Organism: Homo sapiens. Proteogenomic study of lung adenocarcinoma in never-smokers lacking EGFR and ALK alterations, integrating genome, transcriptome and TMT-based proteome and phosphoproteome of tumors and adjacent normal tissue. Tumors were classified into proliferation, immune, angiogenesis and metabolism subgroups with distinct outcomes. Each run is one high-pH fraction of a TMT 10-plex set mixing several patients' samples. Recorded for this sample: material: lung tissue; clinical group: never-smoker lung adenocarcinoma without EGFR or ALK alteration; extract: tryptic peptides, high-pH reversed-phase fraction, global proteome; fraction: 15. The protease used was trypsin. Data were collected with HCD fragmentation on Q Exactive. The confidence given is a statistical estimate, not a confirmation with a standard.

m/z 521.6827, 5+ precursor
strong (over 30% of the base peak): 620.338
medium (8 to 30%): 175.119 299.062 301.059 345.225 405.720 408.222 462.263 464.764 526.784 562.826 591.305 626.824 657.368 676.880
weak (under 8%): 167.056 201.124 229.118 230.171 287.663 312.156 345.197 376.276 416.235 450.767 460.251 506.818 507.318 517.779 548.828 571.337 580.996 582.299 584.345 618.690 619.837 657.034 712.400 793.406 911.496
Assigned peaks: 175.119 y1, 345.225 y3, 460.251 y4, 405.720 y7(2+), 462.263 y8(2+), 526.784 y9(2+), 591.305 y10(2+), 626.824 y11(2+), 345.197 b1, 416.235 b2, 408.222 b5(2+), 464.764 b6(2+), 562.826 b8(2+), 620.338 b9(2+), 676.880 b10(2+), 712.400 b11(2+), 793.406 y7-NH3, 517.779 y9-H2O(2+), 582.299 y10-H2O(2+), 911.496 b6-NH3, 201.124 internal-DL-CO, 229.118 internal-DL, 312.156 internal-PVD, 230.171 whole tag
Candidate peptides:
1) [TMT6plex]-DAWGRLPVDLAEELGHRDVAR (very strong)
Mods: a TMT 6/10/11-plex tag on the N-terminus
Elemental formula: C111[13C]4H183N34[15N]O34
Monoisotopic mass: 2603.3771 Da
Precursor error: -0.0 ppm
Cleavages seen: 14 of 20
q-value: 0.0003
Protein match: Cyclin-dependent kinase inhibitor 2A (CDKN2A, P42771)
Neutral mass: 2603.377 Da
Order taken from the database: W3-R5, P7-V8, G15-R17, V19-A20